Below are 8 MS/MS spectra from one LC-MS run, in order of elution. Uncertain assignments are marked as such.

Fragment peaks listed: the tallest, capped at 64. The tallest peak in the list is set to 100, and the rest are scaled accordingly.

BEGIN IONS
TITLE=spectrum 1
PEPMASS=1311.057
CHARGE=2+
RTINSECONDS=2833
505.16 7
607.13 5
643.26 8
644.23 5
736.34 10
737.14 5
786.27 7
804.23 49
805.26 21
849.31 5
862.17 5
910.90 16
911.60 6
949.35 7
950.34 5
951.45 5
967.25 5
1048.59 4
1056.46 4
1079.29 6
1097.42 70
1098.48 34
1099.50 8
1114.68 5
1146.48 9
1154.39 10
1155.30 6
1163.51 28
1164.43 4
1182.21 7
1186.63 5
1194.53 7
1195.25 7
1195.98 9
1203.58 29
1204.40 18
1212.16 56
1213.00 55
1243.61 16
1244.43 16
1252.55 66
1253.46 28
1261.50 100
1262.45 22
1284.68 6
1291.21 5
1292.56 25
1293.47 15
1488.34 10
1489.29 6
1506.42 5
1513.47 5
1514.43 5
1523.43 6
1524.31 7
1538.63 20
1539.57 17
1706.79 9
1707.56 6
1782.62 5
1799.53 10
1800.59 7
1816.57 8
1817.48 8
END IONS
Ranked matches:
1) QENSSNSS(+79.97)PAPETNPPVPSDGTEAK selected as M+1	low, 40%
2) QENSSNS(+79.97)SPAPETNPPVPSDGTEAK selected as M+1	very low, 35%
3) QENSS(+79.97)NSSPAPETNPPVPSDGTEAK selected as M+1	very low, 5%
Localization is not certain.
Fragment matches, assuming the first: 505.16 (y5) | 643.26 (b6-NH3) | 786.27 (y8-H2O) | 804.23 (y8) | 805.26 (y8 13C) | 1097.42 (y11) | 1098.48 (y11 13C) | 1182.21 (y23^2) | 1194.53 (y12-NH3) | 1261.50 (p-H3PO4^2) | 1291.21 (b12-NH3) | 1506.42 (b14-NH3) | 1523.43 (b14) | 1538.63 (y15) | 1539.57 (y15 13C) | 1706.79 (y17) | 1799.53 (b17-NH3) | 1800.59 (b17-NH3 13C) | 1816.57 (b17) | 1817.48 (b17 13C)

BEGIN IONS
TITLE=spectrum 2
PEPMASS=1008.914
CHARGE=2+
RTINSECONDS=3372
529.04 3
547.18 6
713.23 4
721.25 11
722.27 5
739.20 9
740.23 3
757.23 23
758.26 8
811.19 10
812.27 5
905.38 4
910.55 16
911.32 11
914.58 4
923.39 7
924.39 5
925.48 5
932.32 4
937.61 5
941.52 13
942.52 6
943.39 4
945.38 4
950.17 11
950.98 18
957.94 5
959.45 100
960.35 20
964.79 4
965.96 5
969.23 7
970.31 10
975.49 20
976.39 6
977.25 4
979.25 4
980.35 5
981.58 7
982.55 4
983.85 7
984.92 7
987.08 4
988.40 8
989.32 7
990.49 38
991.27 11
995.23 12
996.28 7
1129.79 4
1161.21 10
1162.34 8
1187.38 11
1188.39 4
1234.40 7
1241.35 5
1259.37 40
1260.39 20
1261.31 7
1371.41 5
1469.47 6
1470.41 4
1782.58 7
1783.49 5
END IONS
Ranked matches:
1) MGPSSSPIPSPS(+79.97)PS(+79.97)PTDSK selected as M+1	medium, 65%
2) MGPSSSPIPSPS(+79.97)PSPTDS(+79.97)K selected as M+1	very low, 15%
3) MGPSSSPIPSPS(+79.97)PSPT(+79.97)DSK selected as M+1	very low, 10%
4) MGPSSSPIPS(+79.97)PSPS(+79.97)PTDSK selected as M+1	very low, 5%
Localization is not certain.
Fragment matches, assuming the first: 713.23 (y7-H3PO4) | 739.20 (b8-H2O) | 757.23 (b8) | 758.26 (b8 13C) | 811.19 (y7) | 812.27 (y7 13C) | 923.39 (b10-H2O) | 924.39 (b10-H2O 13C) | 941.52 (b10) | 942.52 (b10 13C) | 959.45 (p-H3PO4^2) | 1187.38 (b12-H2O) | 1241.35 (y11-H2O) | 1259.37 (y11) | 1260.39 (y11 13C) | 1782.58 (b17) | 1783.49 (b17 13C)

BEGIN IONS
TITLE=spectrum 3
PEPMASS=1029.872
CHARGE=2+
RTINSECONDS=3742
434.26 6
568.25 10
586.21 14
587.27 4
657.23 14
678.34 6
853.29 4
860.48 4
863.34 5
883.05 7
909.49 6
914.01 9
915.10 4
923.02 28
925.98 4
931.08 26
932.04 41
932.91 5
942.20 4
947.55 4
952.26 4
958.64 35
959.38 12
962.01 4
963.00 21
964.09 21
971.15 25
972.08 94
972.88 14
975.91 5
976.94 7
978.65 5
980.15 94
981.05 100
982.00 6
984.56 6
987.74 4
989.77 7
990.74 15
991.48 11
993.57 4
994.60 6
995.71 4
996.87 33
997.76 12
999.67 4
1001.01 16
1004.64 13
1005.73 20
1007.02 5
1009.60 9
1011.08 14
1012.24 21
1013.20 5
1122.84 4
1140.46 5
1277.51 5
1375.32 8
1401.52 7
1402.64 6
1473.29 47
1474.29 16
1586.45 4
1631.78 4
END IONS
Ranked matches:
1) WGQTLPT(+79.97)TSS(+79.97)T(+79.97)DEGNPK	very low, 10%
2) WGQTLPTT(+79.97)SS(+79.97)T(+79.97)DEGNPK	very low, 10%
3) WGQTLPT(+79.97)TS(+79.97)S(+79.97)TDEGNPK	very low, 5%
Localization is not certain.
Fragment matches, assuming the first: 568.25 (b5-H2O) | 586.21 (b5) | 587.27 (b5 13C) | 909.49 (y8-H3PO4) | 947.55 (b8-H2O) | 981.05 (p-H3PO4^2) | 1375.32 (y12-H3PO4) | 1473.29 (y12) | 1474.29 (y12 13C) | 1586.45 (y13)

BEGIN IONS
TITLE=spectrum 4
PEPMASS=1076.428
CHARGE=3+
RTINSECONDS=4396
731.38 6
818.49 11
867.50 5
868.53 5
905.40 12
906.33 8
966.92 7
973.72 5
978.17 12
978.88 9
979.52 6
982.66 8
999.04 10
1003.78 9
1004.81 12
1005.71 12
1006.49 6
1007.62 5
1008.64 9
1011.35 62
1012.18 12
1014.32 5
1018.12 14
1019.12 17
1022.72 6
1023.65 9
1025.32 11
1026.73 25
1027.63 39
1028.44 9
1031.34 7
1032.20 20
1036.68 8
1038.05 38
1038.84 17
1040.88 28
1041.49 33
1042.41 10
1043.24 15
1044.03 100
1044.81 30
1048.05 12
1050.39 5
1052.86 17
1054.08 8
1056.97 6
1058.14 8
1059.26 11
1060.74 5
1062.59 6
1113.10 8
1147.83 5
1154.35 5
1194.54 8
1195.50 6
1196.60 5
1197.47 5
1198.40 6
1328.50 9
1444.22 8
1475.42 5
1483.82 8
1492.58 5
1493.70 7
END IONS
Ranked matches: unknown

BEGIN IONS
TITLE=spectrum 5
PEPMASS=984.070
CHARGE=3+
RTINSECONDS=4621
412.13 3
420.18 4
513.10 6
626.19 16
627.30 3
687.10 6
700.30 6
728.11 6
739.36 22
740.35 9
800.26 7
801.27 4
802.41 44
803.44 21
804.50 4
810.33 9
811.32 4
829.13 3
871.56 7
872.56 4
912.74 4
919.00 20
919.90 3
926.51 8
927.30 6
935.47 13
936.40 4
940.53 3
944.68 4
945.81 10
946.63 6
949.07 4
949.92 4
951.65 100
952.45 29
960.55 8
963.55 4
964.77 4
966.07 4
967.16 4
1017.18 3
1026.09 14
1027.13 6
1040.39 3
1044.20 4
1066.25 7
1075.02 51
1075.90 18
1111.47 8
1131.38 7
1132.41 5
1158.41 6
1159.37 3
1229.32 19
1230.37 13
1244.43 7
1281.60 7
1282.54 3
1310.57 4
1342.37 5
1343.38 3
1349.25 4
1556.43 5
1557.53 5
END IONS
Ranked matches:
1) VPPGIGPAIPEEDTVES(+79.97)AS(+79.97)DES(+79.97)LGESK	medium, 65%
2) VPPGIGPAIPEEDTVES(+79.97)AS(+79.97)DESLGES(+79.97)K	very low, 20%
3) VPPGIGPAIPEEDTVES(+79.97)ASDES(+79.97)LGES(+79.97)K	very low, 5%
Localization is not certain.
Fragment matches, assuming the first: 420.18 (y4) | 626.19 (y11-H3PO4^2) | 700.30 (y6) | 802.41 (b9) | 803.44 (b9 13C) | 912.74 (y16-H3PO4^2) | 951.65 (p-H3PO4^3) | 1026.09 (y18-H3PO4^2 or y17^2) | 1075.02 (y18^2) | 1111.47 (y9) | 1131.38 (y19^2) | 1349.25 (y11)

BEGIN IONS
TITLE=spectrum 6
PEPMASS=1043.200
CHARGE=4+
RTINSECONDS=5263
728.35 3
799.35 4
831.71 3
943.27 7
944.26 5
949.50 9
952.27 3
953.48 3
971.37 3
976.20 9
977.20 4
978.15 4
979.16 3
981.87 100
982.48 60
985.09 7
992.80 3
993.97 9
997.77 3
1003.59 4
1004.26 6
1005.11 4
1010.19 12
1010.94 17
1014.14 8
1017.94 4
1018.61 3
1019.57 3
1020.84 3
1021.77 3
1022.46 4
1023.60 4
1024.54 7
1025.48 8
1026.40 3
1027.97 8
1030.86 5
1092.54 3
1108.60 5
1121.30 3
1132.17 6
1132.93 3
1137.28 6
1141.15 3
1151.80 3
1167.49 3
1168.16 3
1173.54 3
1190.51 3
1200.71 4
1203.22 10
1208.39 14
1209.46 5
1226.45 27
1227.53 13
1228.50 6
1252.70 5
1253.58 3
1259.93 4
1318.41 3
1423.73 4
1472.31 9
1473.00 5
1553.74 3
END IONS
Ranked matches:
1) TYGAPETELTYPPNMVAAPLAEEEHVS(+79.97)S(+79.97)ATSITEC(+57.02)DK selected as M+1	very low, 25%
2) TYGAPETELTYPPNMVAAPLAEEEHVSS(+79.97)ATS(+79.97)ITEC(+57.02)DK selected as M+1	very low, 15%
3) TYGAPETELTYPPNMVAAPLAEEEHVSS(+79.97)ATSIT(+79.97)EC(+57.02)DK selected as M+1	very low, 10%
4) TYGAPETELTYPPNMVAAPLAEEEHVS(+79.97)SATS(+79.97)ITEC(+57.02)DK selected as M+1	very low, 10%
Localization is not certain.
Fragment matches, assuming the first: 949.50 (y25^3) | 981.87 (y26^3) | 993.97 (b19-H2O^2 or b19-NH3^2) | 1024.54 (y9) | 1132.17 (y19^2) | 1167.49 (y20^2) | 1203.22 (y21^2) | 1208.39 (b11-H2O) | 1209.46 (b11-H2O 13C) | 1226.45 (b11) | 1227.53 (b11 13C) | 1252.70 (y22^2) | 1472.31 (y26^2) | 1553.74 (y27^2)

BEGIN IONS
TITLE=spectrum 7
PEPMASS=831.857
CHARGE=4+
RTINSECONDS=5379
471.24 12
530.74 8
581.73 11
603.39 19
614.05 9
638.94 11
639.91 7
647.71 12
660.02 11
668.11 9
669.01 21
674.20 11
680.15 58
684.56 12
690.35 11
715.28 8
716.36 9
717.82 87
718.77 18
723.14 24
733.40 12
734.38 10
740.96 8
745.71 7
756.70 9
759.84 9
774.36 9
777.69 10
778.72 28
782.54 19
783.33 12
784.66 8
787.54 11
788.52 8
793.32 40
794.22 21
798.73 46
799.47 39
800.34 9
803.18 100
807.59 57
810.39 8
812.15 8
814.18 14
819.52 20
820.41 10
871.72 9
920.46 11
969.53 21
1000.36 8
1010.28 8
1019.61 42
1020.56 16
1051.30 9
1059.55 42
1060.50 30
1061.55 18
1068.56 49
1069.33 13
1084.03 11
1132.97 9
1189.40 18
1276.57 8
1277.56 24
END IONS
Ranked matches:
1) DTSSNDINGGVEPTPS(+79.97)TVST(+79.97)PS(+79.97)PSADLLGLR	very low, 10%
2) DTSSNDINGGVEPTPS(+79.97)TVS(+79.97)TPS(+79.97)PSADLLGLR	very low, 10%
3) DTSSNDINGGVEPTPSTVS(+79.97)T(+79.97)PS(+79.97)PSADLLGLR	very low, 10%
4) DTSSNDINGGVEPT(+79.97)PSTVST(+79.97)PS(+79.97)PSADLLGLR	very low, 10%
Localization is not certain.
Fragment matches, assuming the first: 471.24 (y9^2) | 715.28 (b7-H2O) | 716.36 (b7-NH3) | 733.40 (b7) | 807.59 (p-H3PO4^4) | 969.53 (y17^2) | 1019.61 (y19-H3PO4^2 or y18^2) | 1068.56 (y19^2) | 1084.03 (y20-H3PO4^2) | 1132.97 (y20^2) | 1189.40 (b12)

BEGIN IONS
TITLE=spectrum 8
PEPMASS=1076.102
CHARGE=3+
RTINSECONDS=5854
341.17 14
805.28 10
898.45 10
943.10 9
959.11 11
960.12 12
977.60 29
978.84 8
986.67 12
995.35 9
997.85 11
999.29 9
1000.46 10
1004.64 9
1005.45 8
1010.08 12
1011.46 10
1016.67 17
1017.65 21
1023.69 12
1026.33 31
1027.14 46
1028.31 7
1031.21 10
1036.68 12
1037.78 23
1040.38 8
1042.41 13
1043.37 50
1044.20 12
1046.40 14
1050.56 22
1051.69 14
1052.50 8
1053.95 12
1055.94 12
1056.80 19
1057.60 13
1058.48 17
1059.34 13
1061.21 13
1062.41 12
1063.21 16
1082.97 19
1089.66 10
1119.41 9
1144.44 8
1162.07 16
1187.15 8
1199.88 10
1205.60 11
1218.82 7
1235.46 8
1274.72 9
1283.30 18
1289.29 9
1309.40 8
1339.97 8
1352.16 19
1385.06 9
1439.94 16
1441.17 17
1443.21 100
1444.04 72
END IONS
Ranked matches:
1) S(+79.97)APVLNQIFEEGES(+79.97)DDEFDMDENLPPK selected as M+1	medium, 80%
2) S(+79.97)APVLN(+0.98)QIFEEGES(+79.97)DDEFDMDENLPPK	very low, 10%
The 1 Da shift has two readings: isotope or deamidation.
Fragment matches, assuming the first: 341.17 (y3) | 1040.38 (y9-H2O) | 1043.37 (p-H3PO4^3) | 1050.56 (b9) | 1051.69 (b9 13C) | 1058.48 (y9) | 1059.34 (y9 13C) | 1162.07 (y19^2) | 1205.60 (y10) | 1218.82 (y20^2) | 1339.97 (y22^2) | 1443.21 (b24^2)

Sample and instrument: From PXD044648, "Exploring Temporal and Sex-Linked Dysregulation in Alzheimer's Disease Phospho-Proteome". Organism: Mus musculus. Recorded for this sample: material: hippocampus; time: 9 months of age; extract: TiO2-enriched phosphopeptides. Proteins were subjected to digestion with trypsin. Spectra were recorded on LTQ Orbitrap Elite using CID fragmentation. Fragment tolerance: 0.5 m/z.